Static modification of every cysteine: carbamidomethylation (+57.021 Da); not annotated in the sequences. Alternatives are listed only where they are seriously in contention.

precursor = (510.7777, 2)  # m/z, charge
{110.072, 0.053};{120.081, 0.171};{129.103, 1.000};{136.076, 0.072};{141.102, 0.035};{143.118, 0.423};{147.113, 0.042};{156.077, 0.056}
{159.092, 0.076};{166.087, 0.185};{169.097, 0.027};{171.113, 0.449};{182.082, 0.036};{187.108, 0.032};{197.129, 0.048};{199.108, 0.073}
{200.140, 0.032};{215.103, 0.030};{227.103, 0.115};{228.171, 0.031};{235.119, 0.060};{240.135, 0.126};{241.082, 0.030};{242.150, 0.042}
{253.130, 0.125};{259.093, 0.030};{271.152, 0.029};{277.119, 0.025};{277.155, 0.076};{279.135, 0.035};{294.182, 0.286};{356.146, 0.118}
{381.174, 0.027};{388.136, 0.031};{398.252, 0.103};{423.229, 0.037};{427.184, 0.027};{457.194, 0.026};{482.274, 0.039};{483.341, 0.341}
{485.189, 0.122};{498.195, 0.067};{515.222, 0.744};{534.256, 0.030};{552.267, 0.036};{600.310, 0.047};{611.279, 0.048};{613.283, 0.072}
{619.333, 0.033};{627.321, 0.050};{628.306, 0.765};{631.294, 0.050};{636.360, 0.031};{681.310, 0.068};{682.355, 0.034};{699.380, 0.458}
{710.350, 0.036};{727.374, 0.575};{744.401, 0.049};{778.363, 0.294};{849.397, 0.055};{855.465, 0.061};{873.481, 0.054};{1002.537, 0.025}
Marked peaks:
- y1+, 166.087
- y2+, 294.182
- b5+, 515.222
- b6+, 628.306
- b7+, 727.374
- b8+, 855.465
- y2-NH3+, 277.155
- b5-NH3+, 498.195
- b6-NH3+, 611.279
- b7-NH3+, 710.350
- a6+, 600.310
- a7+, 699.380
- imm. F, 120.081
Match: RDADGIVKF
Estimated confidence: more likely than not, 70%
Also possible: NREDLVKF, less likely, 10%
The evidence is split between these peptides.

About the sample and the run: Organism: Caenorhabditis elegans. Recorded for this sample: strain: syp-4::ha(ie29); gfp::cosa-1(meIs8); genotype: HA-tagged SYP-4, GFP-tagged COSA-1; material: meiotic nuclei from germline; time: young adult (48 hours after L1); medium: peptone-enriched nematode growth medium with E. coli OP50; treatment: bait: anti-HA antibody (SYP-4::HA); extract: anti-HA immunoprecipitation, in-gel digestion. Enzyme used for proteolysis: chymotrypsin.